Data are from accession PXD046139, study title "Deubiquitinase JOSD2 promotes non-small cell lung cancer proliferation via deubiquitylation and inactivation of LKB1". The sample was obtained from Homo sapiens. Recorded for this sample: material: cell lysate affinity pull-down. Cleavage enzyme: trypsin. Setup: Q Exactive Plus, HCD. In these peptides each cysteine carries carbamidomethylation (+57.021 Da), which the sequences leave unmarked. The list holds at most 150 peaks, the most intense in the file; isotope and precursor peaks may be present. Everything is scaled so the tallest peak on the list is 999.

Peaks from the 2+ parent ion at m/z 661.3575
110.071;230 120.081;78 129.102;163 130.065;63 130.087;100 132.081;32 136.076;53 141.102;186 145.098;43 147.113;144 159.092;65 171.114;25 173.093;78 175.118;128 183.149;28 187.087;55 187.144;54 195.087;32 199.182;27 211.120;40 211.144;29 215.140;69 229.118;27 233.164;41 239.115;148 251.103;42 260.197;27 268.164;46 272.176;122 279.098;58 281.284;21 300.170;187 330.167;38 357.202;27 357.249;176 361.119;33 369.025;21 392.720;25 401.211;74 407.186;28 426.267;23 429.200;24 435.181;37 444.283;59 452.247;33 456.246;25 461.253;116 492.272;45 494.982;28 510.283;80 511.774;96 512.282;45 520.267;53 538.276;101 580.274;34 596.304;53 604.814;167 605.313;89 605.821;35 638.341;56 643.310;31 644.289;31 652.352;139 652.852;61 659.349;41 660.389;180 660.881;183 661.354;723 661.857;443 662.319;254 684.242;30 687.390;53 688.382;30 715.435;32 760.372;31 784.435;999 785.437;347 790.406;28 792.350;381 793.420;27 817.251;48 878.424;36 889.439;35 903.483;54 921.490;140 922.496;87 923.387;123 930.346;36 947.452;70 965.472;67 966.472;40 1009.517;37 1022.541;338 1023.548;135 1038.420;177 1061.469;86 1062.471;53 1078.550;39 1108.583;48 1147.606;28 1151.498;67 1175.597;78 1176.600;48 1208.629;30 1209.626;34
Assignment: IWTHPGWSPLK (secure, 99%)
Mods: none
Calculated monoisotopic mass: 1320.6979 Da
Precursor error: +1.9 ppm
Matched intensity: 63%
Bonds covered: 9 of 10
Protein: U4/U6 small nuclear ribonucleoprotein Prp4 (PRPF4, O43172)
Residues: 476-486
Neutral mass: 1320.700 Da
Labelled peaks: H immonium at 110.071, y1-H2O at 129.102, y1-NH3 at 130.087, y1 at 147.113, W immonium at 159.092, PL-CO internal at 183.149, TH-CO internal at 211.120, PL internal at 211.144, TH internal at 239.115, y2 at 260.197, a2 at 272.176, b2 at 300.170, y3 at 357.249, y7++ at 392.720, y4-H2O at 426.267, y4 at 444.283, y8-H2O++ at 452.247, y8++ at 461.253, a4 at 510.283, y9++ at 511.774, b4-H2O at 520.267, b4 at 538.276, y10-NH3++ at 596.304, y10++ at 604.814, y10++ isotope at 605.313, prec-H2O++ at 652.352, prec-H2O++ isotope at 652.852, prec++ at 661.354, prec++ isotope at 661.857, y6 at 687.390, y7 at 784.435, y7 isotope at 785.437, b7 at 878.424, y8-H2O at 903.483, y8 at 921.490, y8 isotope at 922.496, b8-H2O at 947.452, b8 at 965.472, b8 isotope at 966.472, y9 at 1022.541, y9 isotope at 1023.548, a10 at 1147.606, b10 at 1175.597, b10 isotope at 1176.600, y10 at 1208.629, y10 isotope at 1209.626